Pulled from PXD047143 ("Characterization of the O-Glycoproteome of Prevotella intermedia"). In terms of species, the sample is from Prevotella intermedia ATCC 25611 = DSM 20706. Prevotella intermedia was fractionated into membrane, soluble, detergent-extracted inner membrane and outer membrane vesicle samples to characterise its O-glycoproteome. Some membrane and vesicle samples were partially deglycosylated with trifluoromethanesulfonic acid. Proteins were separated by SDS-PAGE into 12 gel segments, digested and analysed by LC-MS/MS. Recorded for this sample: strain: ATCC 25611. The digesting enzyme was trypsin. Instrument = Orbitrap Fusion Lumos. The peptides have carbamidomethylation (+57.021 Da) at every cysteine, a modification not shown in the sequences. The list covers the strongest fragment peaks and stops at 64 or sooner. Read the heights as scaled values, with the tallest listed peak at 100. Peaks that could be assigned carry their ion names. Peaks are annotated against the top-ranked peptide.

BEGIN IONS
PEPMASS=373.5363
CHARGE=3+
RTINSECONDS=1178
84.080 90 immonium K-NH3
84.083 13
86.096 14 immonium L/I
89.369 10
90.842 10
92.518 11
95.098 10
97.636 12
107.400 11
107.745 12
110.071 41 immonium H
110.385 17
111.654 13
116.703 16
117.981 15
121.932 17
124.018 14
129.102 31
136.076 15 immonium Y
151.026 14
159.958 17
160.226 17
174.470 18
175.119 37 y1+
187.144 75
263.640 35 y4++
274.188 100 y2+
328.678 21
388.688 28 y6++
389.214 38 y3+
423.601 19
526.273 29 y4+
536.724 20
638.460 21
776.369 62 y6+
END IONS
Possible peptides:
1. KTLSYHDVR (confident)
PTMs: none
Molecular formula: C49H79N15O15
Calculated monoisotopic mass: 1117.5880 Da
Precursor error: -0.8 ppm
Intensity explained: 53%
Bond coverage: 5 of 8
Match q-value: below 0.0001
Protein match: Orotate phosphoribosyltransferase (pyrE, A0A2G9IHA2)
Organism: Prevotella intermedia